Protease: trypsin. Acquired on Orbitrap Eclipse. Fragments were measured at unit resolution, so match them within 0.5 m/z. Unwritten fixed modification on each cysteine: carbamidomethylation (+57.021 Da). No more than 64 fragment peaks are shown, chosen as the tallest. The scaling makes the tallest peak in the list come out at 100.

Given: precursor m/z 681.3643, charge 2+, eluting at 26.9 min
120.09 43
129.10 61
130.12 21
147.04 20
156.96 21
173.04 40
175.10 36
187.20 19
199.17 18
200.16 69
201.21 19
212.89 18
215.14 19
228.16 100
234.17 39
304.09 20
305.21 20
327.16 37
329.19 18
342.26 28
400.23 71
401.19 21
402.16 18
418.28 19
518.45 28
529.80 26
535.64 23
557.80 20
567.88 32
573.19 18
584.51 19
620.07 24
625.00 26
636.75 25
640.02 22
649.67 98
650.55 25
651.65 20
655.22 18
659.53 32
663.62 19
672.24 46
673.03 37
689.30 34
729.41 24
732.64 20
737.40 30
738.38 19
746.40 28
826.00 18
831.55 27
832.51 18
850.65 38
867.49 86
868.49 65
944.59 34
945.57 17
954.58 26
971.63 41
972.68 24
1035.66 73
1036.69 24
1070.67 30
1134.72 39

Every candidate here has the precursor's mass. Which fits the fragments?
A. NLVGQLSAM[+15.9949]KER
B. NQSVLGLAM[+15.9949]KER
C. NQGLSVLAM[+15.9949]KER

The answer is A, NLVGQLSAM[+15.9949]KER. Number of matched b and y ions: 13 for A, 4 for B and 4 for C.

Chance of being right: 99%
Assignments: 175.10 -> y1, 200.16 -> a2, 228.16 -> b2, 304.09 -> y2, 327.16 -> b3, 518.45 -> y9++, 567.88 -> y10++, 672.24 -> precursor-H2O++, 737.40 -> y6, 850.65 -> y7, 1035.66 -> y9, 1036.69 -> y9 isotope, 1134.72 -> y10